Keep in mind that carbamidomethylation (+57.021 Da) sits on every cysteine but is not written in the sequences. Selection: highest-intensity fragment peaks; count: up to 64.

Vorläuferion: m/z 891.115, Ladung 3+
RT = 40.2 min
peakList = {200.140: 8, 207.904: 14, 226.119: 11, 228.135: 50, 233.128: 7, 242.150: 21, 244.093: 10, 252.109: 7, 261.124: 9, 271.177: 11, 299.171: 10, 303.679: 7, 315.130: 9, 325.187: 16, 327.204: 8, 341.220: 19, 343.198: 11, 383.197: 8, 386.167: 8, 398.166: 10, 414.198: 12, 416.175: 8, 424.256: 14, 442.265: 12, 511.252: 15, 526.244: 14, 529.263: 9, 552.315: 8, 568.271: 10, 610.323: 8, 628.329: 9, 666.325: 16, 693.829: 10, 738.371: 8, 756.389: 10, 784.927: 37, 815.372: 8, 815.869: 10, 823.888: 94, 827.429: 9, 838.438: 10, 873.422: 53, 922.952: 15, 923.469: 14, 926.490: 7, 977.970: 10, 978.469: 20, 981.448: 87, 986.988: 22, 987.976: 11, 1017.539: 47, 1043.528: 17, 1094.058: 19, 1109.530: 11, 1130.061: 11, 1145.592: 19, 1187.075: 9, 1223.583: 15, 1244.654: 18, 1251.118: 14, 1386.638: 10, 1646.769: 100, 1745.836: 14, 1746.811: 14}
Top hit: AVGADATLQVVPYYNKPTQEGMYR
Conf.: firm, 99%
Formula: C119H183N31O37S; Cleavages seen: 15 of 23; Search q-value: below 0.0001; Measured neutral mass: 2670.323 Da
Marked peaks: {"a3": 200.140, "b3": 228.135, "internal-PY-CO": 233.128, "internal-LQ": 242.150, "internal-GAD": 244.093, "internal-PY": 261.124, "a4": 271.177, "b4": 299.171, "internal-QEG": 315.130, "internal-TLQ-H2O": 325.187, "internal-QVV": 327.204, "internal-LQV": 341.220, "internal-TLQ": 343.198, "b5": 414.198, "internal-TQEG": 416.175, "internal-QVVP": 424.256, "internal-TLQV": 442.265, "y4": 526.244, "b7-H2O": 568.271, "internal-PYYNK": 666.325, "y11++": 693.829, "y13-NH3++": 815.372, "y13-NH3++ 13C": 815.869, "y13++": 823.888, "b9": 827.429, "y14++": 873.422, "y15++": 922.952, "b10": 926.490, "y16-H2O++": 977.970, "y16-NH3++": 978.469, "y8": 981.448, "y16++": 986.988, "y17++": 1043.528, "y18++": 1094.058, "y9": 1109.530, "y20++": 1187.075, "y10": 1223.583, "y22++": 1251.118, "y11": 1386.638, "y13": 1646.769, "y14": 1745.836}

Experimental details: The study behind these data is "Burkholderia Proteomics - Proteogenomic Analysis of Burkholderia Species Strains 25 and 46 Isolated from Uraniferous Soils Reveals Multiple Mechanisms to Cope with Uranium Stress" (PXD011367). The sample was taken from Burkholderia sp. H5.7(2011). Sample conditions: strain: SRS-46; genome: SAMN08567954; material: cells; treatment: uranyl nitrate; dose: 1000 µM uranium; time: 1 day; medium: 4 M medium with 0.04% yeast extract. The digest was prepared with trypsin. Source instrument: Q Exactive.